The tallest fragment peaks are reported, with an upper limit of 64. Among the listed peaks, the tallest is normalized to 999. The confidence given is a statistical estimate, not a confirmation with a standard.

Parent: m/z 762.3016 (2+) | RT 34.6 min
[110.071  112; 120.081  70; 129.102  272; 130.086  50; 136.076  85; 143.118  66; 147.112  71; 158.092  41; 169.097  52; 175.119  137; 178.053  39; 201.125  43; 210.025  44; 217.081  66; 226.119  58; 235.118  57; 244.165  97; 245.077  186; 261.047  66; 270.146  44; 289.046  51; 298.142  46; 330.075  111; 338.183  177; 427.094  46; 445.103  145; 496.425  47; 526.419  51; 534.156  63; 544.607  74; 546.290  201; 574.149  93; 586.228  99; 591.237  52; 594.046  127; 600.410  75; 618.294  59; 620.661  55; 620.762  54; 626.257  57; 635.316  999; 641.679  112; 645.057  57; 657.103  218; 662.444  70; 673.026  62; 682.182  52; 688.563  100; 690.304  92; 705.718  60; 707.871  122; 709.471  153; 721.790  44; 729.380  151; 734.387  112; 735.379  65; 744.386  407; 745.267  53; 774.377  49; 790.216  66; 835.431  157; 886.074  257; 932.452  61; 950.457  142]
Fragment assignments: 175.12 [y1 +R], 338.18 [y2 +Y], 635.32 [y5 +PAE], 734.39 [y6 +V], 835.43 [y7 +T], 950.46 [y8 +D], 330.08 [b3 +C(pyrocam)GE], 445.10 [b4 +D], 574.15 [b5 +E], 790.22 [b7 +DT], 158.09 [y1-NH3], 618.29 [y5-NH3], 932.45 [y8-H2O], 427.09 [b4-H2O], 298.14 [internal PAE], 136.08 [Y immonium]
Top hit: C(pyrocam)GEDEDTVPAEYR
Confidence: 0.70

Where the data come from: Sample from Mus musculus. Conditions of this sample: material: keratinocytes; genotype: Cre-inducible TurboID-MAP3K1 transgenic. The digestion used trypsin. Instrument = Orbitrap Eclipse; fragmentation = HCD.